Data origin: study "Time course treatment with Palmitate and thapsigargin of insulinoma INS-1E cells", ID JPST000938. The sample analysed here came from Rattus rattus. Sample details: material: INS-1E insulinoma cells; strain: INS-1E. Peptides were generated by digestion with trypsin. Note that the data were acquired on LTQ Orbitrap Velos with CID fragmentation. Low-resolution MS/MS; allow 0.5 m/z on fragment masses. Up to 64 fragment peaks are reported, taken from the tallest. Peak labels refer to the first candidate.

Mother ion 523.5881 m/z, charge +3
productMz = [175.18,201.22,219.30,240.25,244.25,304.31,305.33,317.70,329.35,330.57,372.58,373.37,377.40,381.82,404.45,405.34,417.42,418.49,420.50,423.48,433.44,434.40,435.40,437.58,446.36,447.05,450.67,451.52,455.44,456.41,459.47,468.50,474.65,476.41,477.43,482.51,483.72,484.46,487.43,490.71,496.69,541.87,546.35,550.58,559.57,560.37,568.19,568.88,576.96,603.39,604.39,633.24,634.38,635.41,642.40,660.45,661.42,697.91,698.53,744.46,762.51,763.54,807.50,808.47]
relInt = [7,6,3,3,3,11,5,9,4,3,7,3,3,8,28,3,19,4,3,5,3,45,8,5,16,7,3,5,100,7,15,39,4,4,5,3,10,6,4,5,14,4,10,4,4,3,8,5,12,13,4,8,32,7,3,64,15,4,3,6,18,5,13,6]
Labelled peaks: 175.18 y1 | 304.31 y2 | 417.42 y3 | 546.35 y4 | 603.39 y5 | 660.45 y6 | 807.50 y7 | 404.45 y7^2+ | 468.50 y8^2+ | 434.40 b1 | 634.38 b3 | 762.51 b4 | 381.82 b4^2+ | 455.44 b5^2+ | 483.72 b6^2+ | 576.96 b8^2+ | 459.47 y8-H2O^2+ | 487.43 b2-H2O | 744.46 b4-H2O | 446.36 b5-H2O^2+ | 477.43 a2 | 418.49 y3 isotope | 435.40 b1 isotope | 604.39 y5 isotope | 635.41 b3 isotope | 661.42 y6 isotope | 763.54 b4 isotope | 808.47 y7 isotope
Call: [iTRAQ8plex]-EAEQM[Oxidation]GGELER (confidence 99%)
Formula: C56[13C]7H105N18[15N]O25S
Monoisotopic mass: 1567.7455 Da
Precursor error: -1.9 ppm
Explained intensity: 76%
Backbone bonds with an ion: 9 of 10
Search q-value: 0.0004
Protein match: Nuclear mitotic apparatus protein 1 (Numa1, F1LW91)
Observed mass: 1567.742 Da
Order not fixed by the main ion series: A2-E3